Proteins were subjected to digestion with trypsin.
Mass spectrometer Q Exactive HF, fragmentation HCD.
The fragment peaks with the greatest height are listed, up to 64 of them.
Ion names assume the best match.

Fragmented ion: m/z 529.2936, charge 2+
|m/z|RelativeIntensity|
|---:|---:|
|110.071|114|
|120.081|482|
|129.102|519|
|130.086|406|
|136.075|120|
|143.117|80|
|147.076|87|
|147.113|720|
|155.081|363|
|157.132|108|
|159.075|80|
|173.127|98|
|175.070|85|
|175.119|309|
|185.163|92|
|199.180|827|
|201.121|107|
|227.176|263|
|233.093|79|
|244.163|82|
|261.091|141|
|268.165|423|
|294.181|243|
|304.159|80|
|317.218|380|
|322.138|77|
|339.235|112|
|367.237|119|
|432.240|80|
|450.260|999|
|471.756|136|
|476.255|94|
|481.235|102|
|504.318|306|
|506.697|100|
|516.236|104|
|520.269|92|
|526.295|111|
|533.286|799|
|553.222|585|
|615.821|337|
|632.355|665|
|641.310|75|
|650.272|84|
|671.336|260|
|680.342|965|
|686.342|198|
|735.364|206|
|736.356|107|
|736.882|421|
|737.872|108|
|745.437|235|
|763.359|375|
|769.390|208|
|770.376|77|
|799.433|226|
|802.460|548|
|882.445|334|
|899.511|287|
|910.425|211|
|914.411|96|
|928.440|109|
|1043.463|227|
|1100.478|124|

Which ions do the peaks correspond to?
175.12 [y1]; 533.29 [y5]; 632.36 [y6]; 745.44 [y7]; 802.46 [y8]; 899.51 [y9]; 450.26 [y9²⁺]; 159.08 [b2]; 268.17 [internal-PGL]

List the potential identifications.
ASPGLVGAVMR, 99%